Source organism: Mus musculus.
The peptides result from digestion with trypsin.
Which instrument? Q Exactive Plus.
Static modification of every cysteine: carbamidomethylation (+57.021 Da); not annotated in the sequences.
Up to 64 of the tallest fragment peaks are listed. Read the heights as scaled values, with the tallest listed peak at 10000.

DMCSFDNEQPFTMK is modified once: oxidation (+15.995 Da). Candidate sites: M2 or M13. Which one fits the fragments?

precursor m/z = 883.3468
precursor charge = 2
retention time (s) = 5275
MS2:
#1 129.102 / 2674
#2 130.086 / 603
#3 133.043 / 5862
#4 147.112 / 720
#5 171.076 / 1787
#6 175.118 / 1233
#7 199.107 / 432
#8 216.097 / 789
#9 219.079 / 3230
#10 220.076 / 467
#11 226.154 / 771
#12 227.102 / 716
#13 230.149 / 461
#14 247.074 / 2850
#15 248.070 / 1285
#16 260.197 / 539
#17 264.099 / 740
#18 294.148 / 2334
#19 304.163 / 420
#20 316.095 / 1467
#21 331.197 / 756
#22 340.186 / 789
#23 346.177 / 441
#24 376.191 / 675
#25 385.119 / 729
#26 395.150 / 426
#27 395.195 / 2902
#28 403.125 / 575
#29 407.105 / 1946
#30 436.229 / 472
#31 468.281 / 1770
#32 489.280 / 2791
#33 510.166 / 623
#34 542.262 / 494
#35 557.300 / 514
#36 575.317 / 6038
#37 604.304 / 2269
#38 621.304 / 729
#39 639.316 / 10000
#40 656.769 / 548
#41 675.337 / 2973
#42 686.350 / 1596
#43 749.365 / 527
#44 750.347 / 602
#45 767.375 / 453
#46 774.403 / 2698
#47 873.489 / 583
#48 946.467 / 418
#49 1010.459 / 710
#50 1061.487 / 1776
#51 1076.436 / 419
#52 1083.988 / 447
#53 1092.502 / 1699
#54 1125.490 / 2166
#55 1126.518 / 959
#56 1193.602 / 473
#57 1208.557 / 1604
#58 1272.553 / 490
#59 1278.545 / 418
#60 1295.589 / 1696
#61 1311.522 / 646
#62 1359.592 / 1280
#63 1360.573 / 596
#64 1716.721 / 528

The ion evidence from b2+ at 247.074, y3+ at 395.195 and y5+ at 639.316 matches a modified M13 and not a modification on M2. M13 bears the modification, and the peptide is DMCSFDNEQPFTM(ox)K.

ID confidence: 99%
Matched peaks: [(129.102, "y1-H2O+"), (130.086, "y1-NH3+"), (133.043, "Imm-C(cam)"), (147.112, "y1+"), (219.079, "a2+"), (230.149, "y2-CH4SO+"), (247.074, "b2+"), (294.148, "y2+"), (331.197, "y3-CH4SO+"), (346.177, "internal PFT"), (395.195, "y3+"), (407.105, "b3+"), (510.166, "internal CSFD"), (542.262, "y4+"), (575.317, "y5-CH4SO+"), (621.304, "y5-H2O+"), (639.316, "y5+"), (749.365, "y6-H2O+"), (750.347, "y6-NH3+"), (767.375, "y6+"), (946.467, "y8-CH4SO+"), (1010.459, "y8+"), (1061.487, "y9-CH4SO+"), (1125.490, "y9+"), (1208.557, "y10-CH4SO+"), (1272.553, "y10+"), (1295.589, "y11-CH4SO+"), (1359.592, "y11+")]